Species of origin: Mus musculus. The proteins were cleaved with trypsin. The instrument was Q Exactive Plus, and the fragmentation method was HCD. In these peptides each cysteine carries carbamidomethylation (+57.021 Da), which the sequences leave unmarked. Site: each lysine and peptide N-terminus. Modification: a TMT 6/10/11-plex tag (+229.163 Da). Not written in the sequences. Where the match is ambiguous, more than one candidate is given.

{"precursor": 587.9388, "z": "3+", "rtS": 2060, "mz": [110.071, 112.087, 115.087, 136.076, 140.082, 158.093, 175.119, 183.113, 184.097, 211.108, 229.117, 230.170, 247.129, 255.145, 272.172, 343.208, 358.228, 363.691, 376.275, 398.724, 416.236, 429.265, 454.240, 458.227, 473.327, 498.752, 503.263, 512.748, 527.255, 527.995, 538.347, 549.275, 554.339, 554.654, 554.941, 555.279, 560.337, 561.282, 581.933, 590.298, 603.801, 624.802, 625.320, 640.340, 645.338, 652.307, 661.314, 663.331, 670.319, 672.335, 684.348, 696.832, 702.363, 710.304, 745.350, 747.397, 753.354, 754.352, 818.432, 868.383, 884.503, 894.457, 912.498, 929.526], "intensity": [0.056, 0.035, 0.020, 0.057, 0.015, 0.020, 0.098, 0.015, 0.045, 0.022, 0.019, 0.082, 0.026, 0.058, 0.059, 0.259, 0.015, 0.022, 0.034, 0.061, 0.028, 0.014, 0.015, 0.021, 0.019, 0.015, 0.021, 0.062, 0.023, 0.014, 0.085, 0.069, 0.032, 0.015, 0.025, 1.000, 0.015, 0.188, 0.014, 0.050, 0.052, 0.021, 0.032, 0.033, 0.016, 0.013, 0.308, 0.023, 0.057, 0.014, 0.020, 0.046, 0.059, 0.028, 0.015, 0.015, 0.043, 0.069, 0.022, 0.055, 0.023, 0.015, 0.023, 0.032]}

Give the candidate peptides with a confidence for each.
GESSYDRLS[Phospho]DAPR [secure]

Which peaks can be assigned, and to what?
m/z 112.087: imm. R-NH3
m/z 136.076: imm. Y
m/z 158.093: y1-NH3+
m/z 175.119: y1+
m/z 230.170: whole tag
m/z 255.145: y2-NH3+
m/z 272.172: y2+
m/z 343.208: y3+
m/z 398.724: y7-H3PO4++
m/z 416.236: b2+
m/z 503.263: b3+
m/z 512.748: b7++
m/z 527.255: y5-H3PO4+
m/z 555.279: parent-H3PO4+++
m/z 581.933: parent-H2O+++
m/z 590.298: b4+
m/z 603.801: b9-H3PO4++
m/z 624.802: y11-H3PO4++
m/z 640.340: y6-H3PO4+
m/z 661.314: b10-H3PO4++
m/z 696.832: b11-H3PO4++
m/z 710.304: b10++
m/z 745.350: b12-H3PO4++
m/z 753.354: b5+
m/z 868.383: b6+

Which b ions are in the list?
b2, b3, b4, b5, b6, b7 and b10.

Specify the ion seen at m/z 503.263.
The peak at m/z 503.263 is assigned to b3+, which represents the first 3 residues (GES), charge 1+.